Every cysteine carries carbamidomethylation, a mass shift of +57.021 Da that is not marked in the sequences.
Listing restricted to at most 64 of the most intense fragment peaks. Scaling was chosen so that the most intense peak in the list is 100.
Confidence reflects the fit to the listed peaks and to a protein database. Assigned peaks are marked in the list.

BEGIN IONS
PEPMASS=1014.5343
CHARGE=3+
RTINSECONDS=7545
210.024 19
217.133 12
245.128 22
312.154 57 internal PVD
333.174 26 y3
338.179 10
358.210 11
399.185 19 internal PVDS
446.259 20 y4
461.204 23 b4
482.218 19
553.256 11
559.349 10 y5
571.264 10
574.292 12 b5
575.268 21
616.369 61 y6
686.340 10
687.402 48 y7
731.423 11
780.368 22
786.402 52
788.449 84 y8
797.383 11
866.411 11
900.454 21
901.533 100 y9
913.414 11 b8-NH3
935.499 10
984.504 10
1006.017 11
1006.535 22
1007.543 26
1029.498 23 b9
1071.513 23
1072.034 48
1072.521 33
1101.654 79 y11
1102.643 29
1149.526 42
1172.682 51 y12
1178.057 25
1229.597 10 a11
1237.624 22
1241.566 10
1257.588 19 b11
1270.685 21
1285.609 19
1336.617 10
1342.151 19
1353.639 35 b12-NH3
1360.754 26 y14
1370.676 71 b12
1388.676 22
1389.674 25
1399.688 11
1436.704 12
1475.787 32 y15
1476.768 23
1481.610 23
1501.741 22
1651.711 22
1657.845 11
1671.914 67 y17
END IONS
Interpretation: VTMEINQNVNNLPVDSTASILTAGLLGEK
Probability: 0.99
Mods: none | Chemical formula: C130H221N35O46S | Calculated monoisotopic mass: 3040.5751 Da | Error: +2.0 ppm | Cleavages seen: 16 of 28 | Source protein: Mce/MlaD domain-containing protein (PA4454, Q9HVW3) | Protein positions: 82-110 | Organism: Pseudomonas aeruginosa

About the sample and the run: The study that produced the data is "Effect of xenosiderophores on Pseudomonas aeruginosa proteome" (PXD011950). Sampled organism(s): Pseudomonas aeruginosa PAO1. Recorded for this sample: strain: PAO1; material: cell lysate; medium: iron-starvation medium. Cleavage enzyme: trypsin. Mass spectrometer used: Q Exactive.